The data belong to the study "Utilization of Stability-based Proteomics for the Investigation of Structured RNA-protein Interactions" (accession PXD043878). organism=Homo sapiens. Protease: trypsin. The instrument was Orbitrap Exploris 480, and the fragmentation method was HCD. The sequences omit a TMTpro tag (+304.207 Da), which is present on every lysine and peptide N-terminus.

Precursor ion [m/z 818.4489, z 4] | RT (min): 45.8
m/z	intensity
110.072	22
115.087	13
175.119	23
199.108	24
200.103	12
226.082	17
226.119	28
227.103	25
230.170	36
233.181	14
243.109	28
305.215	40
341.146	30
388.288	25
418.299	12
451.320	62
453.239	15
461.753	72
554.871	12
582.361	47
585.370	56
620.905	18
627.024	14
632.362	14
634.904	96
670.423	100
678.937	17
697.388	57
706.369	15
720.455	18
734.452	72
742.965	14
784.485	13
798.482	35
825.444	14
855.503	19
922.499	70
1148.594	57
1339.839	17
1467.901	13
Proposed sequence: VLRPQVTAVAQQNQGEVPEPQDMK
Assignment confidence: 98%
Modified residues: only the fixed ones; Chemical formula: C129[13C]14H238N36[15N]4O44S; Monoisotopic mass: 3269.7687 Da; Precursor mass error: -0.7 ppm; Matched intensity: 77%; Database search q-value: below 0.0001; Species: Homo sapiens; Neutral mass: 3269.766 Da; Stretches of unproven order: V1-A8, Q14-V17, P18-E19
Marked peaks: [(199.108, "PE-CO internal"), (200.103, "AQ internal"), (226.119, "PQ internal"), (227.103, "PE internal"), (243.109, "QN internal"), (305.215, "cleaved tag"), (341.146, "PQD internal"), (451.320, "y1"), (453.239, "y5-NH3^2"), (461.753, "y5^2"), (582.361, "y2"), (585.370, "b8^2"), (634.904, "b9^2"), (670.423, "b10^2"), (697.388, "y3"), (734.452, "b11^2"), (798.482, "b12^2"), (825.444, "y4"), (855.503, "b13^2"), (922.499, "y5"), (1148.594, "y7"), (1339.839, "b10"), (1467.901, "b11")]